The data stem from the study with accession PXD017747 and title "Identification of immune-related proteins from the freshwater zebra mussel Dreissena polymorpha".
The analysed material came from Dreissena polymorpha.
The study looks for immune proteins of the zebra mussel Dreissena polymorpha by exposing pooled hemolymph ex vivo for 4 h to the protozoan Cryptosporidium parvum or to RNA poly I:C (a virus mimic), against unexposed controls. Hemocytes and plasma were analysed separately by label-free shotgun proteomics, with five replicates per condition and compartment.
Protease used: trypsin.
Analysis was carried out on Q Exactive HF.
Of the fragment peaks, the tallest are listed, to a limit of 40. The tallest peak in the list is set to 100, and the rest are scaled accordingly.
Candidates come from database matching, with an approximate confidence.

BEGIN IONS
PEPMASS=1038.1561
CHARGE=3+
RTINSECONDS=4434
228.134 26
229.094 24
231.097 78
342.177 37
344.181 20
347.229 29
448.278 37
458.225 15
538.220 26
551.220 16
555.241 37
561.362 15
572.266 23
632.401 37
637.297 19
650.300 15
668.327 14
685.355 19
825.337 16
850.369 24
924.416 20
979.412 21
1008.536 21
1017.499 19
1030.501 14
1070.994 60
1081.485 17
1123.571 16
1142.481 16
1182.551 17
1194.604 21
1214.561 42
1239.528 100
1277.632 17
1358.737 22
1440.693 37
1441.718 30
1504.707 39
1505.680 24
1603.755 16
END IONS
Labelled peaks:
  347.229 y3 +SLK
  448.278 y4 +T
  561.362 y5 +L
  632.401 y6 +A
  1008.536 y9 +NFD
  1123.571 y10 +D
  1194.604 y11 +A
  1504.707 y13 +YM(ox)
  1603.755 y14 +V
  1070.994 y19(2+)
  1214.561 y22(2+) +ATD
  231.097 b2 +TE
  344.181 b3 +L
  458.225 b4 +N
  572.266 b5 +N
  685.355 b6 +I
  1277.632 y12-CH4SO
  1182.551 y22-CH4SO(2+)
  555.241 b5-NH3
  668.327 b6-NH3
  228.134 internal LN
  229.094 internal NN
  342.177 internal LNN
  637.297 internal PDSTHV
Top candidate: TELNNIATDPDSTHVYM(ox)ADNFDALTSLK
Assignment confidence: 99%
Mods: oxidation on M17
Calculated mass: 3111.4343 Da
Intensity explained: 62%
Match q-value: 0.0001
Protein's organism: Dreissena polymorpha
Precursor neutral mass: 3111.446 Da
Order not shown by the fragments: T1-E2, A7-D9, P10-H14, Y16-M17, N20-D22, S26-K28